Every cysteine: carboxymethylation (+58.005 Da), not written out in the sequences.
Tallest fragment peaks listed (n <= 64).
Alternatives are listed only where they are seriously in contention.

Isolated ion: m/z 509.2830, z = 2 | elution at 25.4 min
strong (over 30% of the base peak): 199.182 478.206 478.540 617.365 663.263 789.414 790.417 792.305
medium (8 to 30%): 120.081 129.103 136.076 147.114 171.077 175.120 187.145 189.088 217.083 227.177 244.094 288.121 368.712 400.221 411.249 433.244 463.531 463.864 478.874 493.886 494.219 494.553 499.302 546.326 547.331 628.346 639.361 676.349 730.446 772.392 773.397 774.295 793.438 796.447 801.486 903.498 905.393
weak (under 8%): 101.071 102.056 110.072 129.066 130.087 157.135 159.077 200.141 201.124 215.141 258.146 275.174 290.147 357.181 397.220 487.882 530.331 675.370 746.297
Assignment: TDAISIQAAK, good, 90%
Molecular formula: C43H76N12O16; Bonds covered: 5 of 9; Precursor neutral mass: 1016.551 Da
Explained peaks: imm(Q) 101.07; y1-H2O 129.10; y1-NH3 130.09; y1 147.11; a2 189.09; y2-H2O 200.14; y2-NH3 201.12; b2 217.08; b3 288.12; y4-NH3 400.22; y5 530.33; y6 617.37; y7 730.45; y8 801.49

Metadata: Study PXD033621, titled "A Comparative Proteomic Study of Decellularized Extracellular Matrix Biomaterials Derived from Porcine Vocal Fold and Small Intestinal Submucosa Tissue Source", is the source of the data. The sample was taken from Sus scrofa. Recorded for this sample: material: vocal fold; treatment: decellularized. Proteolysis: trypsin. Spectra were acquired on Orbitrap Fusion.